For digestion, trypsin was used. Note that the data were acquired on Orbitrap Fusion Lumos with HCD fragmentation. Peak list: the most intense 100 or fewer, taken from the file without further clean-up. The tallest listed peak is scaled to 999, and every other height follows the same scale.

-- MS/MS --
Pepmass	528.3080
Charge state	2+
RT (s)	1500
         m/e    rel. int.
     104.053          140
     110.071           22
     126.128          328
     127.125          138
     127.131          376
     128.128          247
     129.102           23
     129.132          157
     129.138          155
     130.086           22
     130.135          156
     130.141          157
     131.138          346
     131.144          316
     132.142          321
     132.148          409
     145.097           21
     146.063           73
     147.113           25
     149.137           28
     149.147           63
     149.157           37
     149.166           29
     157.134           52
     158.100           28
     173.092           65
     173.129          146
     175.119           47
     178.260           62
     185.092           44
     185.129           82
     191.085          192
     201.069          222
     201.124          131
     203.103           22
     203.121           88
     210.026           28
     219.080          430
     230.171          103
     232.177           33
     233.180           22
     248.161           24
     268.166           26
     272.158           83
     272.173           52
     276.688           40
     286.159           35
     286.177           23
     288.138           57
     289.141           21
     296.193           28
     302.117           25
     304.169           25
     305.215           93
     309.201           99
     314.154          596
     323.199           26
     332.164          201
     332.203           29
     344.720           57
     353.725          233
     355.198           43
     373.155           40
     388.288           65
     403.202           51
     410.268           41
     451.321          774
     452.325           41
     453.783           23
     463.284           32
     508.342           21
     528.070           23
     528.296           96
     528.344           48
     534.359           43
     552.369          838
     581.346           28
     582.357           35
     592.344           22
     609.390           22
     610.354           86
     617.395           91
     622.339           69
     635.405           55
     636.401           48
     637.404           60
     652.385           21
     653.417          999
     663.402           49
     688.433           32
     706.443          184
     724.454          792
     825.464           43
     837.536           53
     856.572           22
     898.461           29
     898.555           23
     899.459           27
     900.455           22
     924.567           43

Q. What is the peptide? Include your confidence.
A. MSIATTK(+304.21), probability 99%

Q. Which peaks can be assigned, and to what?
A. 104.053 (Imm-M), 126.128 (reporter), 127.125 (reporter), 127.131 (reporter), 128.128 (reporter), 129.132 (reporter), 129.138 (reporter), 130.135 (reporter), 130.141 (reporter), 131.138 (reporter), 131.144 (reporter), 132.142 (reporter), 132.148 (reporter), 145.097 (internal-AT-CO), 157.134 (internal-IA-CO), 173.092 (internal-AT), 173.129 (internal-SI-CO), 185.092 (internal-TT-H2O), 185.129 (internal-IA), 191.085 (a2), 201.069 (b2-H2O), 201.124 (internal-SI), 203.103 (internal-TT), 219.080 (b2), 268.166 (internal-IAT-H2O), 272.158 (internal-SIA), 286.177 (internal-IAT), 304.169 (a3), 305.215 (whole tag), 314.154 (b3-H2O), 332.164 (b3), 353.725 (y4-H2O++), 403.202 (b4), 410.268 (y5-H2O++), 451.321 (y1), 452.325 (y1 M+1), 453.783 (y6-H2O++), 534.359 (y2-H2O), 552.369 (y2), 635.405 (y3-H2O), 653.417 (y3), 706.443 (y4-H2O), 724.454 (y4), 837.536 (y5), 924.567 (y6)